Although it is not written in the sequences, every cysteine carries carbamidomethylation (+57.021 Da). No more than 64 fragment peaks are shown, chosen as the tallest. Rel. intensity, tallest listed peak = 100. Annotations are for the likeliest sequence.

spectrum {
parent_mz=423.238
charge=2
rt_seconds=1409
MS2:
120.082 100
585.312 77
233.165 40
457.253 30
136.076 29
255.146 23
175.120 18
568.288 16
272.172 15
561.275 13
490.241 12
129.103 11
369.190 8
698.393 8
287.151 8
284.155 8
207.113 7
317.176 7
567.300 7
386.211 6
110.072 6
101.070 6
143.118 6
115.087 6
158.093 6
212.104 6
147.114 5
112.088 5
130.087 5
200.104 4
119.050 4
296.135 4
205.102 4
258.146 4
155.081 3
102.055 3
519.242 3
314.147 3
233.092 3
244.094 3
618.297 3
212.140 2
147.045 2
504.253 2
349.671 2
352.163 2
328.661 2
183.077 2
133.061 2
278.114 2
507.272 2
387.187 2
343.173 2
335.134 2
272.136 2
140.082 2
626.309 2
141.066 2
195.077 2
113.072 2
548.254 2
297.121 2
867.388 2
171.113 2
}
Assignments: y1 = 175.120, y2 = 272.172, y4 = 457.253, y5 = 585.312, y6 = 698.393, y1-NH3 = 158.093, y2-NH3 = 255.146, y3-NH3 = 369.190, y5-NH3 = 568.288, a2 = 233.165, int QA = 200.104, int NP = 212.104, int QAN = 314.147, imm(Q) = 101.070, imm(R-NH3) = 112.088, imm(F) = 120.082
Best hit: FIQANPR (99%)
Modifications: none
Matched intensity: 63%
Cleavages seen: 5 of 6
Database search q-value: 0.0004
Neutral mass: 844.461 Da

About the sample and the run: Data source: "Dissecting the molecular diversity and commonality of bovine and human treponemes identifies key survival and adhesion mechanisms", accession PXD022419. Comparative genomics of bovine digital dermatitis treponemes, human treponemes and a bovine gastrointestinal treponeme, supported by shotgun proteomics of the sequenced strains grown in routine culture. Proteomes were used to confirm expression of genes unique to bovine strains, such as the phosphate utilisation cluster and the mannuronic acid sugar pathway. Sample conditions: material: cell pellet. Digestion enzyme: trypsin. Instrument used: Q Exactive.